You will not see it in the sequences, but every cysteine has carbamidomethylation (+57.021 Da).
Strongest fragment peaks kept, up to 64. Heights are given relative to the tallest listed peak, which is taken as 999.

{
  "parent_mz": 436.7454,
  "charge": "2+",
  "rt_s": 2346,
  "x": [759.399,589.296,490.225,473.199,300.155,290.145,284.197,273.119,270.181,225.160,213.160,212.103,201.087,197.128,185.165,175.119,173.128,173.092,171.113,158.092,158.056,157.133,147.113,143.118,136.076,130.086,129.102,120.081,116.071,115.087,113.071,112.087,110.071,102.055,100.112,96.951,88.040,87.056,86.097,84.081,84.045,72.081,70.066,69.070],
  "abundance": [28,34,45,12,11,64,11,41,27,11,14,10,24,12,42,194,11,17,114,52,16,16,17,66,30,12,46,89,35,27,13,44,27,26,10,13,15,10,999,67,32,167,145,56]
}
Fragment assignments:
| m/z | ion |
|---|---|
| 175.12 | y1 +R |
| 290.15 | y2 +D |
| 490.23 | y4 +AE |
| 589.30 | y5 +V |
| 759.40 | y7 +GL |
| 171.11 | b2 +IG |
| 284.20 | b3 +L |
| 158.09 | y1-NH3 |
| 273.12 | y2-NH3 |
| 473.20 | y4-NH3 |
| 143.12 | a2 |
| 173.09 | int AE-CO |
| 185.17 | int LV-CO |
| 201.09 | int AE |
| 213.16 | int LV |
| 270.18 | int GLV |
| 300.16 | int VAE |
| 72.08 | immonium V |
| 84.05 | immonium E-H2O |
| 86.10 | immonium L/I |
| 88.04 | immonium D |
| 102.06 | immonium E |
| 112.09 | immonium R-NH3 |
Possible sequences:
1) IGLVAEDR (99%)
Molecular formula: C37H65N11O13
Theoretical neutral mass: 871.4763 Da
Precursor mass error: -0.1 ppm
Explained intensity: 76%
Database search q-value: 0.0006
Observed mass: 871.476 Da
Peptide ends: one end was not made by the enzyme
Order not shown by the fragments: A5-E6

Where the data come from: Proteolysis was carried out with trypsin. Which fragmentation method? HCD.